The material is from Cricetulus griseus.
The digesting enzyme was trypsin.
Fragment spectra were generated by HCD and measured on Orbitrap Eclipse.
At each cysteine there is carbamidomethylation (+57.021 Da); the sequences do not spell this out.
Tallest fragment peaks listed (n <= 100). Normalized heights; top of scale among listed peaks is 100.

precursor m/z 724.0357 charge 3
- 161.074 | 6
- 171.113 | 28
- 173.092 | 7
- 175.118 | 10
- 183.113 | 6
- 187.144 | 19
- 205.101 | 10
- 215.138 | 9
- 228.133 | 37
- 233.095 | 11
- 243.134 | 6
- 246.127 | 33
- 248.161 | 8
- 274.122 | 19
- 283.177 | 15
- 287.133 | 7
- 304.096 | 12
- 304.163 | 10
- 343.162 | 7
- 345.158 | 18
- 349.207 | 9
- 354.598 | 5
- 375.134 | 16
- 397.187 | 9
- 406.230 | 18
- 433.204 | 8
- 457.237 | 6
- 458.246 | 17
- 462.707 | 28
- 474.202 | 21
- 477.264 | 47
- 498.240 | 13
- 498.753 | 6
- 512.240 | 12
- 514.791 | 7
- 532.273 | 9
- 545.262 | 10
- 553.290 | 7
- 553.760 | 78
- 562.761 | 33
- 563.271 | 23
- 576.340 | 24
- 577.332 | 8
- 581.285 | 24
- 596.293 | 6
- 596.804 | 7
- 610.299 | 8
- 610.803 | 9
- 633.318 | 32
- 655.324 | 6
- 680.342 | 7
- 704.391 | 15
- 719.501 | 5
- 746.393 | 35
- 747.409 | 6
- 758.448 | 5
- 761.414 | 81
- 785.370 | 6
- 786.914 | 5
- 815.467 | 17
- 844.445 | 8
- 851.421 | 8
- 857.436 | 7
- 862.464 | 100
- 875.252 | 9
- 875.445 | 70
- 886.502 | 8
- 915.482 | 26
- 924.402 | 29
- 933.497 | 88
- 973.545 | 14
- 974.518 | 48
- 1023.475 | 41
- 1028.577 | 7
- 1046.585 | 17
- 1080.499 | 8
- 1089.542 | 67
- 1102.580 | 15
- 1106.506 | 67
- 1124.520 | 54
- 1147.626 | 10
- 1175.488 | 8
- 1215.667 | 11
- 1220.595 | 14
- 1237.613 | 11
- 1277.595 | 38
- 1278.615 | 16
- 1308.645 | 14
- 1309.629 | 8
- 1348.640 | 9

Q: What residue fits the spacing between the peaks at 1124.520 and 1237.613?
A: Gap of 113.093 observed, consistent with residue mass 113.084 for leucine or isoleucine (L/I).

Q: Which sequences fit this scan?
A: CLAVHPDMVTIATGQVAGTTK - very high, 99%

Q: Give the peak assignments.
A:
ion	m/z
y9	862.464
y10	933.497
y8	761.414
b10-18^2	553.760
b10-18	1106.506
b10	1124.520
y5	477.264
b9	1023.475
a2	246.127
b10^2	562.761
b8	924.402
b8^2	462.707
y10-18	915.482
b5	581.285
y6	576.340
b5-18	563.271
internal TI-28	187.144
b2	274.122
y4	406.230
b3	345.158
y11	1046.585
y10-18^2	458.246
y7	704.391
b12	1308.645
b9^2	512.240
b11	1237.613
y12	1147.626
y3	349.207
b7^2	397.187
b11-18^2 M+1	610.803
internal TI	215.138
y2	248.161
b11-18^2	610.299
y9-18	844.445
internal AT	173.092
internal TGQ	287.133
y11-18^2	514.791
a5	553.290
y11-18	1028.577
Probably mixed in: VAGMDVELTVEER, 2+, precursor 724.36. Ions: b2 171.113, y1 175.118, b3 228.133, y2 304.163, y3 433.204, b5 474.202, y4 532.273, y5 633.318, y7 875.445, y8 974.518, y9 1089.542, y11 1277.595, y12 1348.640